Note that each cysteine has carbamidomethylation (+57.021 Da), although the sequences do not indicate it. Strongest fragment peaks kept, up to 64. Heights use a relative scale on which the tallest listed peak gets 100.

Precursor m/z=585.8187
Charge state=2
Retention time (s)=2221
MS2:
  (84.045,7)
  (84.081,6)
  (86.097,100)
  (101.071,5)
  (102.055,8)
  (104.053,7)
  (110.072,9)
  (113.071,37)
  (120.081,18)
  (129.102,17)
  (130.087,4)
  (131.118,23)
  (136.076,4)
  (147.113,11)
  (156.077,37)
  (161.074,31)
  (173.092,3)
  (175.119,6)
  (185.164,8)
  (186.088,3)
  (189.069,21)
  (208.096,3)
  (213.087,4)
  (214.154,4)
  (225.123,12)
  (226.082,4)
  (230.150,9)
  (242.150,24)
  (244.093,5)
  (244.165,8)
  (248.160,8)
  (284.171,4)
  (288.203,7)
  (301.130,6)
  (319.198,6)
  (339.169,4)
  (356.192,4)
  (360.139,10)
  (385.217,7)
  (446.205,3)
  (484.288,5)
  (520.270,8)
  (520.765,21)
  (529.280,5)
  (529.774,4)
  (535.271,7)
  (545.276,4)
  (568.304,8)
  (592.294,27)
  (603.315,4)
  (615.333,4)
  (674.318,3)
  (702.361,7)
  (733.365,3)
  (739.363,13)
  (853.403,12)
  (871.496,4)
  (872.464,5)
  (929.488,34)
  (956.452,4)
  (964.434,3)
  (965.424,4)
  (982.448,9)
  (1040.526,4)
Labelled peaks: 156.077 -> y1, 284.171 -> y2, 385.217 -> y3, 484.288 -> y4, 615.333 -> y5, 702.361 -> y6, 872.464 -> y8, 929.488 -> y9, 529.280 -> y10²⁺, 242.150 -> b2, 356.192 -> b4, 1040.526 -> y10-NH3, 520.270 -> y10-H2O²⁺, 520.765 -> y10-NH3²⁺, 225.123 -> b2-NH3, 339.169 -> b4-NH3, 214.154 -> a2, 186.088 -> internal-QG, 230.150 -> internal-TK, 84.045 -> immonium Q-NH3, 84.081 -> immonium K-NH3, 86.097 -> immonium L/I, 101.071 -> immonium Q, 104.053 -> immonium M, 110.072 -> immonium H
Assignment: IQGGLSMVTKH
Conf.: very strong, 99%
Modifications: none
Chemical formula: C50H87N15O15S
Error: +0.1 ppm
Bonds covered: 10 of 10

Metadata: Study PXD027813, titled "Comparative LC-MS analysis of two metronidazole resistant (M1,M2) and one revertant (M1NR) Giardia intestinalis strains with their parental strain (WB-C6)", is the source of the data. The sample derives from Giardia lamblia ATCC 50803. Protein cleavage by trypsin. Peptides were fragmented with HCD and the spectra were recorded on Q Exactive Plus.